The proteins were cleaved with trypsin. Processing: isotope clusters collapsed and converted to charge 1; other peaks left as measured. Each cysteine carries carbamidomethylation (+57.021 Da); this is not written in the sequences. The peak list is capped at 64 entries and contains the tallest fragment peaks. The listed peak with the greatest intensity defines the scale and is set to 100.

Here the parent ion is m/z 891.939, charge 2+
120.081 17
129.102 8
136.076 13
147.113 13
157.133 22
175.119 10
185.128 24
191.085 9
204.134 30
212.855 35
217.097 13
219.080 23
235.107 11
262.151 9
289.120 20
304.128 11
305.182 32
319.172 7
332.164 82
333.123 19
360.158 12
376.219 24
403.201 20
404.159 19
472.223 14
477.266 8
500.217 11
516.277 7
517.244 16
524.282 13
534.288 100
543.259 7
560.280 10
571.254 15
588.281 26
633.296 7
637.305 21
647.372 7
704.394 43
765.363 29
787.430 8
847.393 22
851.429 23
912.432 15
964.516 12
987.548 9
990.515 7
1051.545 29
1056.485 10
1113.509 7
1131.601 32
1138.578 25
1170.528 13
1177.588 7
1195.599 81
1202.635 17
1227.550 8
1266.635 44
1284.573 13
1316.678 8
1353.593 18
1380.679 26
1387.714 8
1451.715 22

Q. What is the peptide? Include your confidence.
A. AIM[Oxidation]ANAGSSLM[Oxidation]GIGTATGK (99%)

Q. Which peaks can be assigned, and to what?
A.
y(6)	534.288
b(3)	332.164
y(13)	1195.599
y(14)	1266.635
y(8)	704.394
y(13)-CH4SO	1131.601
y(3)	305.182
y(2)	204.134
y(11)	1051.545
b(6)	588.281
y(15)	1380.679
y(12)	1138.578
y(4)	376.219
b(2)	185.128
M[Oxidation]A internal	219.080
y(9)	851.429
y(16)	1451.715
a(2)	157.133
b(4)	403.201
M[Oxidation]AN internal	333.123
M[Oxidation]ANA internal	404.159
y(14)-CH4SO	1202.635
b(5)	517.244
b(6)-NH3	571.254
b(6)-CH4SO	524.282
y(1)	147.113
y(10)	964.516
b(5)-NH3	500.217
y(11)-CH4SO	987.548
M[Oxidation]A-CO internal	191.085
y(1)-H2O	129.102
y(5)	477.266
y(16)-CH4SO	1387.714
y(15)-CH4SO	1316.678
y(9)-CH4SO	787.430
y(7)	647.372
y(13)-H2O	1177.588
y(6)-H2O	516.277

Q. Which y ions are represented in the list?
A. y1, y2, y3, y4, y5, y6, y7, y8, y9, y10, y11, y12, y13, y14, y15 and y16.

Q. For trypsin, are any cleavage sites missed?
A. Zero.

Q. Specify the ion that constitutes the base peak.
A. That's y(6) at m/z 534.288, in other words the last 6 residues (GTATGK), charge 1+.

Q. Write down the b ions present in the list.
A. b2, b3, b4, b5 and b6.